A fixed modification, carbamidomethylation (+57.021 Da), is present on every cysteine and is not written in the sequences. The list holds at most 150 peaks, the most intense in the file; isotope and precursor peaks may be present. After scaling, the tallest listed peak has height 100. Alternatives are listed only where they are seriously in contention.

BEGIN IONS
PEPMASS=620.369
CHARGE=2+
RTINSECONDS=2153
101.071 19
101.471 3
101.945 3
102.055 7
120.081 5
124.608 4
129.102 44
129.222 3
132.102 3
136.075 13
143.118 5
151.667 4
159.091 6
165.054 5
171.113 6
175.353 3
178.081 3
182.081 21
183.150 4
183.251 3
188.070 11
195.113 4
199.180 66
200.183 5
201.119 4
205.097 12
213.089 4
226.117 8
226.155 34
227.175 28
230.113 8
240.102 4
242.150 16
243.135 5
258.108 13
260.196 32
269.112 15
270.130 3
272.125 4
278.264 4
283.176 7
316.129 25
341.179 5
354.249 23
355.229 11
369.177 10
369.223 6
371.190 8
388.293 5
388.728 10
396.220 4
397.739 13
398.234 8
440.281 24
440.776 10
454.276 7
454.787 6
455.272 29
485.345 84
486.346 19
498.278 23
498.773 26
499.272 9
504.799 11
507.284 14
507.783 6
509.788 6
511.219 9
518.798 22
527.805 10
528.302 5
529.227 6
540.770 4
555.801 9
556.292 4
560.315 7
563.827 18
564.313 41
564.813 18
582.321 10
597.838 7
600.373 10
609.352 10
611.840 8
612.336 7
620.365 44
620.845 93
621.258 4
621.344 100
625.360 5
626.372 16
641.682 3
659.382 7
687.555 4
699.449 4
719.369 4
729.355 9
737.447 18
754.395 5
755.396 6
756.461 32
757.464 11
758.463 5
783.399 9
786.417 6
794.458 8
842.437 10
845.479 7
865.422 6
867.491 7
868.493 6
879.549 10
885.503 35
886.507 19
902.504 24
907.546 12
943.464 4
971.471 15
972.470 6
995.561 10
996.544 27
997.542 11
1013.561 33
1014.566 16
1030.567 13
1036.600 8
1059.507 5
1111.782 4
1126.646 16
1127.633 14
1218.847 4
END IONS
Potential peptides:
  ILQEGVDPKKL, 99%
Mods: none
Cleavages seen: 9 of 10
Species: Homo sapiens
Assignments: 101.071 imm Q, 102.055 imm E, 132.102 y1, 199.180 a2, 200.183 a2 M+1, 227.175 b2, 260.196 y2, 272.125 internal GVD, 341.179 internal DPK, 354.249 internal PKK, 355.229 b3, 369.177 internal GVDP, 371.190 internal LQE, 388.293 y3, 485.345 y4, 486.346 y4 M+1, 498.278 y9-H2O^2, 498.773 y9-NH3^2, 499.272 y9-NH3^2 M+1, 507.284 y9^2, 507.783 y9^2 M+1, 563.827 y10^2, 600.373 y5, 620.365 p^2, 755.396 b7, 756.461 y7, 757.464 y7 M+1, 758.463 y7 M+2, 867.491 y8-H2O, 868.493 y8-H2O M+1, 885.503 y8, 886.507 y8 M+1, 995.561 y9-H2O, 996.544 y9-NH3, 997.542 y9-NH3 M+1, 1013.561 y9, 1014.566 y9 M+1, 1126.646 y10

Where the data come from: Species: Homo sapiens. Fragmented using HCD.